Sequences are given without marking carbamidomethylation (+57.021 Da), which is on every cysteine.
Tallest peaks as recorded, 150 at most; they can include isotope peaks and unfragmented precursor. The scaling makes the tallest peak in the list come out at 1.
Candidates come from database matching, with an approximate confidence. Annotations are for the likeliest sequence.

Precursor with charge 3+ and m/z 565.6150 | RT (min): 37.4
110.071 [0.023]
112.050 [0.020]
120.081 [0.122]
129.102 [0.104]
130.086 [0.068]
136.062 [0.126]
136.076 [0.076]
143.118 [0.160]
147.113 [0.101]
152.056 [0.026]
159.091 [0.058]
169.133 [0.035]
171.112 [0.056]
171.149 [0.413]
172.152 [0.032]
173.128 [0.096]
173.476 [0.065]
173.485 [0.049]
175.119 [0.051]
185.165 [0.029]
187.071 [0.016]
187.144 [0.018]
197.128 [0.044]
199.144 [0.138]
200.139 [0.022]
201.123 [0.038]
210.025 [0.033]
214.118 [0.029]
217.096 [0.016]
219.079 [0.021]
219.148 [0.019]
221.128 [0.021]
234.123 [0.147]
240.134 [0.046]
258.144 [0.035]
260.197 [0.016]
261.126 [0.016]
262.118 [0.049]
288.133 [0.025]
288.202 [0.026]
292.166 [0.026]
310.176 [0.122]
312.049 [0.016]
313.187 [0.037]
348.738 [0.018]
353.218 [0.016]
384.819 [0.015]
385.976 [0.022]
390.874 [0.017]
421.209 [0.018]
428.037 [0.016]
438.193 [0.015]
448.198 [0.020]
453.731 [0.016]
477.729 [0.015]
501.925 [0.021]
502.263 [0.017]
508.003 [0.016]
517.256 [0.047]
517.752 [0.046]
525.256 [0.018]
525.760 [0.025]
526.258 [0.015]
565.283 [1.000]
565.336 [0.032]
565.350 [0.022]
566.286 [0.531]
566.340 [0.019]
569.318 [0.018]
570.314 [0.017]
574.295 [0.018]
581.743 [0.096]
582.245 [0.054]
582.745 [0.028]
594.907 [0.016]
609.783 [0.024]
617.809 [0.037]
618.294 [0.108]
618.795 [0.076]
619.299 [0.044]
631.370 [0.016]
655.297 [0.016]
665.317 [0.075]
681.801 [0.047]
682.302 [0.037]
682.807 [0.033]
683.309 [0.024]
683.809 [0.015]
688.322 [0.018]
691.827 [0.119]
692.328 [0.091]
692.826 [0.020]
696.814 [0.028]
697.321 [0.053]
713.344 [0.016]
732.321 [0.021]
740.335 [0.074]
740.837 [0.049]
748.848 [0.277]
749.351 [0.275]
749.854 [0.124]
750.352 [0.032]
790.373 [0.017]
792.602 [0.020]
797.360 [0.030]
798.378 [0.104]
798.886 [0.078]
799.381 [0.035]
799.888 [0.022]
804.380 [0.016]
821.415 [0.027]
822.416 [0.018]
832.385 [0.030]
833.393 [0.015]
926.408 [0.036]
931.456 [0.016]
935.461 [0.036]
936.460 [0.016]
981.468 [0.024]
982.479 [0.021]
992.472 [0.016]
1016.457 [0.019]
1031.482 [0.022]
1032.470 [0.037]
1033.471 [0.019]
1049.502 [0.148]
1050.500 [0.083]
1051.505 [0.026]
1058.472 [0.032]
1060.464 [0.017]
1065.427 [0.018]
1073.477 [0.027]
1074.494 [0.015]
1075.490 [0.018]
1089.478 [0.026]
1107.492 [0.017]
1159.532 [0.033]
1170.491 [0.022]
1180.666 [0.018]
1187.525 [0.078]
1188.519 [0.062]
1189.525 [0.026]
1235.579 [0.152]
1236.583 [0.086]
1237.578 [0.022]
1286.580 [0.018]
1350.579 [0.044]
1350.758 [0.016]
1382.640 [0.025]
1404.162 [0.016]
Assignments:
147.113 → y(1) +K
310.176 → y(2) +Y
665.317 → y(5) +PEE
821.415 → y(6) +R
935.461 → y(7) +N
1049.502 → y(8) +N
525.256 → y(8)^2+
1235.579 → y(9) +W
618.294 → y(9)^2+
1382.640 → y(10) +F
691.827 → y(10)^2+
748.848 → y(11)^2+ +N
798.378 → y(12)^2+ +V
199.144 → b(2) +VV
313.187 → b(3) +N
129.102 → y(1)-18
130.086 → y(1)-17
292.166 → y(2)-18
421.209 → y(3)-18
1031.482 → y(8)-18
1032.470 → y(8)-17
609.783 → y(9)-17^2+
740.335 → y(11)-17^2+
171.149 → a(2)
214.118 → int. VN
234.123 → int. NF-28
262.118 → int. NF
448.198 → int. NFW
120.081 → Imm-F
136.076 → Imm-Y
159.091 → Imm-W
172.152 → a(2) isotope
618.795 → y(9)^2+ isotope
619.299 → y(9)^2+ 2nd isotope
692.328 → y(10)^2+ isotope
692.826 → y(10)^2+ 2nd isotope
740.837 → y(11)-17^2+ isotope
749.351 → y(11)^2+ isotope
749.854 → y(11)^2+ 2nd isotope
750.352 → y(11)^2+ 3rd isotope
798.886 → y(12)^2+ isotope
799.381 → y(12)^2+ 2nd isotope
799.888 → y(12)^2+ 3rd isotope
822.416 → y(6) isotope
936.460 → y(7) isotope
1033.471 → y(8)-17 isotope
1050.500 → y(8) isotope
1051.505 → y(8) 2nd isotope
1236.583 → y(9) isotope
1237.578 → y(9) 2nd isotope
Top hit: VVNFWNNRPEEYK - 0.99
Calculated mass: 1693.8213 Da
Explained intensity: 47%
Cleavages seen: 10 of 12
Cleavage: one end was not made by the enzyme
Order taken from the database: P9-E11

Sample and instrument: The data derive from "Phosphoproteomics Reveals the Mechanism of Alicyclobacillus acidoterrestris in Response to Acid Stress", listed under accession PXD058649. The material is from Alicyclobacillus acidoterrestris. Sample conditions: material: cells; medium: AAM medium. Digestion was done with trypsin. Spectra from Q Exactive HF, fragmentation method HCD.